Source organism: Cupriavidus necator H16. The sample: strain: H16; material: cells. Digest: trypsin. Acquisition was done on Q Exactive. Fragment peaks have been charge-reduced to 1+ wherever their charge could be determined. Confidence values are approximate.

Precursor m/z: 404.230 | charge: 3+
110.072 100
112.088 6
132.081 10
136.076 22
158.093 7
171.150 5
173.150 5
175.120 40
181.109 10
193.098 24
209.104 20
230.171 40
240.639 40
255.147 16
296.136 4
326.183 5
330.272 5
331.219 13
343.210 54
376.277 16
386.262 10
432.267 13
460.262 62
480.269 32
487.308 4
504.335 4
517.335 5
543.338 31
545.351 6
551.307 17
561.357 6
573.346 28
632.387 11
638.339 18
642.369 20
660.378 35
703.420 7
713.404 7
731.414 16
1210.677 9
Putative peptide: (tmt)-TELSAHAPR (confidence 0.99)
PTMs: a TMT 6/10/11-plex tag on the N-terminus; Elemental formula: C49[13C]4H88N15[15N]O16; Monoisotopic mass: 1209.6669 Da; Matched intensity: 81%; Bond coverage: 7 of 8; Organism: Cupriavidus necator; Order not fixed by the main ion series: A7-P8
Fragment ions: y1 = 175.12 | y3 = 343.21 | y4 = 480.27 | y4++ = 240.64 | y5 = 551.31 | y6 = 638.34 | b1 = 331.22 | b2 = 460.26 | b3 = 573.35 | b4 = 660.38 | b5 = 731.41 | y1-NH3 = 158.09 | y2-NH3 = 255.15 | y3-NH3 = 326.18 | b4-H2O = 642.37 | b5-H2O = 713.40 | a2 = 432.27 | a3 = 545.35 | a4 = 632.39 | a5 = 703.42 | precursor = 1210.68 | internal-AH-CO = 181.11 | internal-AH = 209.10 | internal-SAH = 296.14 | immonium H = 110.07 | immonium R-NH3 = 112.09 | tag ion = 230.17